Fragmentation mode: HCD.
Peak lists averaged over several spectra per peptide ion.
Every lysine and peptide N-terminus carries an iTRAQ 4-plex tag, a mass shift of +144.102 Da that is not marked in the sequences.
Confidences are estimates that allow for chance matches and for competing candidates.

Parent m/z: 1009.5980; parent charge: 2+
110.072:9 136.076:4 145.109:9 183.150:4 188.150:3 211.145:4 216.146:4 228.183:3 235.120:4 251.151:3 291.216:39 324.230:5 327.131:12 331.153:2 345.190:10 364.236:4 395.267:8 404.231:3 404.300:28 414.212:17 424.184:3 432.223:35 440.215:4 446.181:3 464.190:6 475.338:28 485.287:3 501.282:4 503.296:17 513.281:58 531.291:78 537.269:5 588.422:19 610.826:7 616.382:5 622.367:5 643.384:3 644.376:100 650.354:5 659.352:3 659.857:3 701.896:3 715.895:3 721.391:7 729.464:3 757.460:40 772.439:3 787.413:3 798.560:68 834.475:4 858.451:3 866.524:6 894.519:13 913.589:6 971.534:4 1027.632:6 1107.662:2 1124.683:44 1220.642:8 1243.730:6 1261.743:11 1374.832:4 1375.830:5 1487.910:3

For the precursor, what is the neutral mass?
Take the m/z, subtract 1.00728, multiply what remains by 2, and you get 2017.181 Da.

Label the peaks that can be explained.
291.216 (y1) | 404.300 (y2) | 475.338 (y3) | 588.422 (y4) | 798.560 (y6) | 913.589 (y7) | 1027.632 (y8) | 1124.683 (y9) | 1261.743 (y10) | 1374.832 (y11) | 1487.910 (y12) | 216.146 (b1) | 345.190 (b2) | 432.223 (b3) | 531.291 (b4) | 644.376 (b5) | 757.460 (b6) | 894.519 (b7) | 1220.642 (b10) | 610.826 (b10++) | 659.352 (b11++) | 715.895 (b12++) | 772.439 (b13++) | 1107.662 (y9-NH3) | 1243.730 (y10-H2O) | 622.367 (y10-H2O++) | 414.212 (b3-H2O) | 513.281 (b4-H2O) | 188.150 (a1) | 404.231 (a3) | 503.296 (a4) | 616.382 (a5) | 729.464 (a6) | 866.524 (a7) | 183.150 (internal PI-CO) | 211.145 (internal PI) | 235.120 (internal HP) | 251.151 (internal IH) | 324.230 (internal PIL) | 327.131 (internal PND) | 364.236 (internal IIH) | 395.267 (internal PILA) | 424.184 (internal PNDP) | 440.215 (internal NDPI) | 464.190 (internal HPND) | 537.269 (internal PNDPI) | 650.354 (internal PNDPIL) | 110.072 (Imm-H) | 145.109 (whole tag) | 659.857 (b11++ isotope) | 1375.830 (y11 isotope)

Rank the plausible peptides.
AESVIIHPNDPILALK, probability 99%

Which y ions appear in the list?
y1, y2, y3, y4, y6, y7, y8, y9, y10, y11 and y12.

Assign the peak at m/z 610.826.
It is b10++ at m/z 610.826: the first 10 residues (AESVIIHPND), charge 2+.

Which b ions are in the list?
b1, b2, b3, b4, b5, b6, b7, b10, b11, b12 and b13.